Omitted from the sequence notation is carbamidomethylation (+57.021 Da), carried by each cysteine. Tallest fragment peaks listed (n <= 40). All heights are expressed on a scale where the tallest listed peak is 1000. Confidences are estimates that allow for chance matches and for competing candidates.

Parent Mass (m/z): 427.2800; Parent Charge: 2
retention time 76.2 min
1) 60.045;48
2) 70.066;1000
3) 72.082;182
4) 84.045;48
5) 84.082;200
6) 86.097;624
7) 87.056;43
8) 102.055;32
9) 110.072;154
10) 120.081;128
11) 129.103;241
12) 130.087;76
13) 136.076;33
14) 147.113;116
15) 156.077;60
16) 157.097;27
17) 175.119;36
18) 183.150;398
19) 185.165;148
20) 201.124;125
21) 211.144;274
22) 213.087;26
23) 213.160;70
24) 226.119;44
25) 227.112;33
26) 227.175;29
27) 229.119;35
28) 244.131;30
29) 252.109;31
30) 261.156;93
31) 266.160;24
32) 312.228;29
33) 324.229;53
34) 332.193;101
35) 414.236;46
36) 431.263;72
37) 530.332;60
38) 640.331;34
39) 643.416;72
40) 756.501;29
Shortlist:
#1 PLIVVANK (confidence 0.99)
Modifications: none
Calculated mass: 852.5433 Da
Error: +2.5 ppm
Intensity explained: 81%
Taxon: Homo sapiens
Neutral mass: 852.545 Da
Fragment annotation:
147.113	y(1)
261.156	y(2)
332.193	y(3)
431.263	y(4)
530.332	y(5)
643.416	y(6)
756.501	y(7)
211.144	b(2)
324.229	b(3)
129.103	y(1)-18
130.087	y(1)-17
244.131	y(2)-17
414.236	y(4)-17
183.150	a(2)
185.165	int(IV-28)
213.160	int(IV)
227.175	int(LI)
312.228	int(IVV)
70.066	imm(P)
72.082	imm(V)
84.082	imm(K-17)
86.097	imm(L/I)
87.056	imm(N)

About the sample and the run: Taxon: Homo sapiens. Proteolytic enzyme: trypsin. Precursors were fragmented using HCD.